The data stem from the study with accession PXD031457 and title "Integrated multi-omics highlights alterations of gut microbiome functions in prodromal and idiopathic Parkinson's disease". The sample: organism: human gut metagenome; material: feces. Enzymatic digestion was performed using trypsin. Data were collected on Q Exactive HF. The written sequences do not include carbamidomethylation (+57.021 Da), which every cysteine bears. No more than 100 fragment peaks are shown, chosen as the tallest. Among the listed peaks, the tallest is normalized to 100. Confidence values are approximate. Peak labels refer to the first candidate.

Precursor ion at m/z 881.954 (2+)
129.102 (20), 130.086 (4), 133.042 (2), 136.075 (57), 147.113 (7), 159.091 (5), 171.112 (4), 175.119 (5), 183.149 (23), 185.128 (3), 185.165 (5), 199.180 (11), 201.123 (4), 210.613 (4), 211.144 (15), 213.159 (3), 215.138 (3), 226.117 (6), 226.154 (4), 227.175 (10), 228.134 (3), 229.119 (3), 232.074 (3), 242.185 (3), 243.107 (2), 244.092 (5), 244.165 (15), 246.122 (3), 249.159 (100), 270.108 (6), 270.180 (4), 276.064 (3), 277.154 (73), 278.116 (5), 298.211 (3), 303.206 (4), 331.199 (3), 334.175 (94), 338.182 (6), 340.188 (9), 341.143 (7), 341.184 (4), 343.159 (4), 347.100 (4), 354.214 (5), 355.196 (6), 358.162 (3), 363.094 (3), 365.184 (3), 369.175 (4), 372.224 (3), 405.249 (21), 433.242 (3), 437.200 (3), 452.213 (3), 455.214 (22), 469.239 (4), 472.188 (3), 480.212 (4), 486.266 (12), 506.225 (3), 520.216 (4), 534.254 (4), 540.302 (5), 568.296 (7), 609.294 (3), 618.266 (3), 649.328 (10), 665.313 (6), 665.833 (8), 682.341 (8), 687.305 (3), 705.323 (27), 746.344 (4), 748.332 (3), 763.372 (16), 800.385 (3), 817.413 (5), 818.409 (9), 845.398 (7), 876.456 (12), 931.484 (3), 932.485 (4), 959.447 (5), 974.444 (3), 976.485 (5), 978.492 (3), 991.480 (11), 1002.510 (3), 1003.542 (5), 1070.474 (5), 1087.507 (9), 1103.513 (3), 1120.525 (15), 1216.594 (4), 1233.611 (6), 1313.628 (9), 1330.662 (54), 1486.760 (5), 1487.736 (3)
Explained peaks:
129.102: y1-H2O
130.086: y1-NH3
136.075: imm. Y
147.113: y1
171.112: internal IG
183.149: internal PL-CO
201.123: internal DI-CO
211.144: internal PL
226.117: internal QP
226.154: y2-H2O
228.134: internal IN
229.119: internal DI
243.107: internal NQ
244.165: y2
249.159: a2
270.180: internal IGV
277.154: b2
334.175: b3
340.188: internal PLE
343.159: internal DIN
354.214: y3-H2O
355.196: y3-NH3
358.162: internal LED
372.224: y3
405.249: a4
433.242: b4
455.214: internal PLED
469.239: y4-NH3
486.266: y4
506.225: internal DINY
520.216: internal NYNQ
568.296: internal PLEDI
649.328: y5
665.833: y11++
682.341: internal PLEDIN
746.344: y6-NH3
763.372: y6
876.456: y7
991.480: y8
1120.525: y9
1233.611: y10
1313.628: y11-NH3
1330.662: y11
1486.760: y13
Assignment: YIGVPLEDINYNQPK
ID confidence: 0.99
Modified residues: none
Chemical formula: C81H123N19O25
Theoretical neutral mass: 1761.8938 Da
Matched intensity: 73%
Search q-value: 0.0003
Precursor neutral mass: 1761.893 Da